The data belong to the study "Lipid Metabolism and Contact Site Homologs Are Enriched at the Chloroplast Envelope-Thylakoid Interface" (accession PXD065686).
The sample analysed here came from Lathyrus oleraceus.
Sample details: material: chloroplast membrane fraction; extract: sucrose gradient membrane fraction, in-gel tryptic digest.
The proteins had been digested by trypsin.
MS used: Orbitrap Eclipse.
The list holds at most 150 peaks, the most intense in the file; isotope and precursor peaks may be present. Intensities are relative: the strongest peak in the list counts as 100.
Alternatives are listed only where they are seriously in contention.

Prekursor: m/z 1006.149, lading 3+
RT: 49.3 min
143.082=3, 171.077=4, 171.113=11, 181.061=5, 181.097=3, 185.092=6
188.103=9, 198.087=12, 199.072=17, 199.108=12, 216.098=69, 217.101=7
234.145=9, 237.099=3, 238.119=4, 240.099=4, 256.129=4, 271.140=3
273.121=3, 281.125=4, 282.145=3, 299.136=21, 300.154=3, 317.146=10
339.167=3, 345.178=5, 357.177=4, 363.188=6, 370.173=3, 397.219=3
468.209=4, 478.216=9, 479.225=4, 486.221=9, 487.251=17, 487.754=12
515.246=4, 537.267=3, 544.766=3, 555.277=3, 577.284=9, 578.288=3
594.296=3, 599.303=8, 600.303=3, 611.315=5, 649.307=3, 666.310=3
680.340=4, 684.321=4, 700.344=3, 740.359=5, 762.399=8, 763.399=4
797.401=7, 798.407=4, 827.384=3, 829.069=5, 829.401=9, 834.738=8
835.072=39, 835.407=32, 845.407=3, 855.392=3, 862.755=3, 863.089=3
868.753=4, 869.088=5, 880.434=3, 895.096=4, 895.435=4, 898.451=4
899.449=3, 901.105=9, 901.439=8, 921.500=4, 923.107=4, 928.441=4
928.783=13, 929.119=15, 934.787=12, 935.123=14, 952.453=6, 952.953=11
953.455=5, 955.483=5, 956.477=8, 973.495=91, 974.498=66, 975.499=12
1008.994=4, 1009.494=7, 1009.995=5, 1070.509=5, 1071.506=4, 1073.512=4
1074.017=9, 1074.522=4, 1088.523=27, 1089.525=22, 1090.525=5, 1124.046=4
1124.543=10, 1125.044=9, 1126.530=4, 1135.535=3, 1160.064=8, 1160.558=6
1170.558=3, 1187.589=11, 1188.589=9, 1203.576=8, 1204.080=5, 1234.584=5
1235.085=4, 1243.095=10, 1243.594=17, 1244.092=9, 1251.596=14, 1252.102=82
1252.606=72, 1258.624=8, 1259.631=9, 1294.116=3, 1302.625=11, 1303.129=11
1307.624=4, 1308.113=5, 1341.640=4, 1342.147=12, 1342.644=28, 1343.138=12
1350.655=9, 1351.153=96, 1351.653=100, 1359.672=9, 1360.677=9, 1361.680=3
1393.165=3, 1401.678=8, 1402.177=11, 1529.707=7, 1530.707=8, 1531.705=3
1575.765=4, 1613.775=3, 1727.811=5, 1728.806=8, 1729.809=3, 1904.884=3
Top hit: NTTPTPSATEITNNSQTAVDPNGKVDESK (confidence 0.99)
PTMs: none; Calculated mass: 3015.4269 Da; Explained intensity: 50%; Backbone bonds with an ion: 18 of 28
Peak annotations: y(2) (234.145), y(3) (363.188), y(4) (478.216), y(5) (577.284), y(7) (762.399), y(9) (973.495), y(9) 2+ (487.251), y(10) (1088.523), y(10) 2+ (544.766), y(11) (1187.589), y(11) 2+ (594.296), y(12) (1258.624), y(13) (1359.672), y(13) 2+ (680.340), y(18) 2+ (952.453), y(19) 2+ (1008.994), y(20) 2+ (1073.512), y(21) 2+ (1124.046), y(24) 2+ (1251.596), y(26) 2+ (1350.655), b(2) (216.098), b(3) (317.146), b(5) (515.246), b(15) (1529.707), y(3)-H2O (345.178), y(9)-H2O (955.483), y(9)-NH3 (956.477), y(10)-H2O (1070.509), y(13)-NH3 (1342.644), y(24)-NH3 2+ (1243.095), y(26)-NH3 2+ (1342.147), b(2)-H2O (198.087), b(2)-NH3 (199.072), b(3)-H2O (299.136), a(2) (188.103), internal AV (171.113), internal TP-H2O (181.097), internal PS (185.092), internal TP (199.108), internal PSA-H2O (238.119), internal PSA (256.129), internal TTP-H2O (282.145), internal TTP (300.154), internal TPSA (357.177), internal PNGK (397.219), internal PSATE (486.221), internal PTPSAT (555.277), internal PSATEI (599.303), internal PNGKVD (611.315), b(2) isotope (217.101), y(9) 2+ isotope (487.754), y(5) isotope (578.288), internal PSATEI isotope (600.303), y(7) isotope (763.399), y(18) 2+ isotope (952.953), y(18) 2+ 2nd isotope (953.455), y(9) isotope (974.498), y(9) 2nd isotope (975.499), y(19) 2+ isotope (1009.494), y(19) 2+ 2nd isotope (1009.995), y(10)-H2O isotope (1071.506), y(20) 2+ isotope (1074.017), y(20) 2+ 2nd isotope (1074.522), y(10) isotope (1089.525), y(10) 2nd isotope (1090.525), y(11) isotope (1188.589), y(24)-NH3 2+ isotope (1243.594), y(24)-NH3 2+ 2nd isotope (1244.092), y(12) isotope (1259.631), y(13) isotope (1360.677), y(13) 2nd isotope (1361.680), b(15) isotope (1530.707), b(15) 2nd isotope (1531.705)